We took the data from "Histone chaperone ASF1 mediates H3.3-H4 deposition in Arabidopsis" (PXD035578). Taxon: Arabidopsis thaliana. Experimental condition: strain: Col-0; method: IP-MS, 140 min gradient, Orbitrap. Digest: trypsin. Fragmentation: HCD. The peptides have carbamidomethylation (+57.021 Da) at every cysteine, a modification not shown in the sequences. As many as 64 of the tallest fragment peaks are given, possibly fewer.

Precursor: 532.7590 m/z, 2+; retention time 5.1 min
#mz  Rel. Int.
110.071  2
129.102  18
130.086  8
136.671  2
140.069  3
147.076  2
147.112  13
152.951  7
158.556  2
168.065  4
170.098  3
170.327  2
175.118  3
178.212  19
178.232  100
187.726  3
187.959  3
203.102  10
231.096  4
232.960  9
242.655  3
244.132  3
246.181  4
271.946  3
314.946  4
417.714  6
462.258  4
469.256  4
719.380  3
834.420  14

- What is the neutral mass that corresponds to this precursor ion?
  (m/z − 1.00728) × 2 = 1063.503 Da.

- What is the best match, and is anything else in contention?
  1. TEDKESEVK: 0.99

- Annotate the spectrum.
  y1 147.11; y2 246.18; y4 462.26; y7 834.42; y7^2 417.71; b2 231.10; y1-H2O 129.10; y1-NH3 130.09; a2 203.10

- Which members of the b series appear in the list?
  b2.

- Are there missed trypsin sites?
  1, namely after K4.